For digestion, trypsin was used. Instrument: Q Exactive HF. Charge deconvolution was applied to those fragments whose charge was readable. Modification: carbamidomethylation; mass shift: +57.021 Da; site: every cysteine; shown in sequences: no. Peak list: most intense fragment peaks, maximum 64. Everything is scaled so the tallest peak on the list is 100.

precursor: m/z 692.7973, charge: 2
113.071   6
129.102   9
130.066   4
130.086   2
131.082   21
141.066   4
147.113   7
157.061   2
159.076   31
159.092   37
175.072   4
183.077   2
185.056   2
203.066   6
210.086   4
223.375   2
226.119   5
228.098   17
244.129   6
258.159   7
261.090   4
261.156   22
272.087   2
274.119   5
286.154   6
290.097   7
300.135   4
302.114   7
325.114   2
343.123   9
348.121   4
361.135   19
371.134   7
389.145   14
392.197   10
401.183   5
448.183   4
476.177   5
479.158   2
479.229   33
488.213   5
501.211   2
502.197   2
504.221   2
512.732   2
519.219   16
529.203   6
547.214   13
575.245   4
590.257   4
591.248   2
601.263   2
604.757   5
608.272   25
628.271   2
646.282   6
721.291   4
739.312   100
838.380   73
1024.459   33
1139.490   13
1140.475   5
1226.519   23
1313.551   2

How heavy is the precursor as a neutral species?
Neutral mass: 1383.580 Da; formula: (m/z − 1.00728) × 2.

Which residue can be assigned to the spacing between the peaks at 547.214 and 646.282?
Peak-to-peak difference 99.068; matches valine (V), residue mass 99.068.

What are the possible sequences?
ASSDWVMESMNK (firm, 99%)

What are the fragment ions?
y1-H2O (129.102), y1-NH3 (130.086), a2 (131.082), b2-H2O (141.066), y1 (147.113), internal-SS-H2O (157.061), b2 (159.076), imm. W (159.092), internal-SS (175.072), internal-SD-H2O (185.056), internal-SD (203.066), b3-H2O (228.098), y2-NH3 (244.129), internal-WV-CO (258.159), internal-ME (261.090), y2 (261.156), internal-SSD-H2O (272.087), internal-DW-CO (274.119), internal-WV (286.154), internal-SSD (290.097), internal-DW (302.114), b4-H2O (343.123), internal-MES (348.121), b4 (361.135), internal-SDW-H2O (371.134), internal-SDW (389.145), y3 (392.197), internal-DWV (401.183), internal-SSDW (476.177), y4 (479.229), internal-SDWV (488.213), y8-NH3 2+ (504.221), y8 2+ (512.732), a5 (519.219), b5-H2O (529.203), b5 (547.214), y5-H2O (590.257), y5-NH3 (591.248), y10-H2O 2+ (604.757), y5 (608.272), b6-H2O (628.271), b6 (646.282), y6 (739.312), y7 (838.380), y8 (1024.459), y9 (1139.490), y10 (1226.519), y11 (1313.551)

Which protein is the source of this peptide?
Phenylalanine ammonia-lyase 2 (PAL2, P45724), residues 93 to 104; number of other genes with the same peptide: 3.